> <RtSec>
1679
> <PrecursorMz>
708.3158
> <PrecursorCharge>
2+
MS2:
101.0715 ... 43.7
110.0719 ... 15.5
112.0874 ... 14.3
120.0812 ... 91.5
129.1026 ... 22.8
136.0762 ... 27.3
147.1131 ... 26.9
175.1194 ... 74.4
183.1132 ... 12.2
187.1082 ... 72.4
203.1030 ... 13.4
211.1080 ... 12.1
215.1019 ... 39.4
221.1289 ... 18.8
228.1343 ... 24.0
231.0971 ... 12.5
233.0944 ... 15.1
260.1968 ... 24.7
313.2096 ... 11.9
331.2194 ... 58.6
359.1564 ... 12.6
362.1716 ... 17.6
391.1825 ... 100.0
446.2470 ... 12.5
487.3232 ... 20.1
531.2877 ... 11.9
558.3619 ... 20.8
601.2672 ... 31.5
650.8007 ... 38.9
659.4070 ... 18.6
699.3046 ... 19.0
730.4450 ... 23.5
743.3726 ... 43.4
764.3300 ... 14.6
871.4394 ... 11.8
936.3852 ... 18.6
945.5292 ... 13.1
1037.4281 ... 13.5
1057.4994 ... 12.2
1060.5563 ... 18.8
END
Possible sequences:
- DVFTGDGYDDRR - 0.99
Chemical formula: C59H86N18O23 | Calculated monoisotopic mass: 1414.6113 Da | Explained intensity: 59% | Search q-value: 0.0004
Labelled peaks:
y1: 175.1194
y2: 331.2194
y3: 446.2470
y6^2: 391.1825
y10^2: 601.2672
y11^2: 650.8007
b2: 215.1019
b3: 362.1716
y2-18: 313.2096
y6-17: 764.3300
y8-17: 936.3852
y9-17: 1037.4281
a2: 187.1082
parent-18^2: 699.3046
Imm-R-17: 112.0874
Imm-F: 120.0812
Imm-Y: 136.0762

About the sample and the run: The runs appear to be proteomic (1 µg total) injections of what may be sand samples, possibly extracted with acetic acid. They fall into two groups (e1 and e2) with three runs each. Digestion of the proteins employed trypsin. Fragmented by HCD.